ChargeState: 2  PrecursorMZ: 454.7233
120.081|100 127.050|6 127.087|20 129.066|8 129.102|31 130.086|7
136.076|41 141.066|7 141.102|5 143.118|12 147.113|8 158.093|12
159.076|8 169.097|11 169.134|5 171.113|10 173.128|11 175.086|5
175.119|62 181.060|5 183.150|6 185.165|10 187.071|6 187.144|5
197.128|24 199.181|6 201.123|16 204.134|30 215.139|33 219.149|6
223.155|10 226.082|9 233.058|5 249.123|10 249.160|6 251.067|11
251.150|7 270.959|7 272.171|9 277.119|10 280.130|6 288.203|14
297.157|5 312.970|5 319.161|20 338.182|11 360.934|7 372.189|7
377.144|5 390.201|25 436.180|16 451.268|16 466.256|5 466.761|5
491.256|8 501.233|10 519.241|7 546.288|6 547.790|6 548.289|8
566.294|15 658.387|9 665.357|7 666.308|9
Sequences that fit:
#1 ENVDLYR, fairly high
#2 EIFEDQK, very low
Elemental formula: C39H61N11O14; Mass error: -8.7 ppm; Residues whose order the peaks leave open: none
Assigned peaks, assuming the first: 136.076 immonium Y, 158.093 y1-NH3, 175.119 y1, 226.082 b2-H2O, 338.182 y2, 390.201 y6++, 451.268 y3, 548.289 y4-H2O, 566.294 y4, 665.357 y5

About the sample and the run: The enzyme used for digestion was trypsin.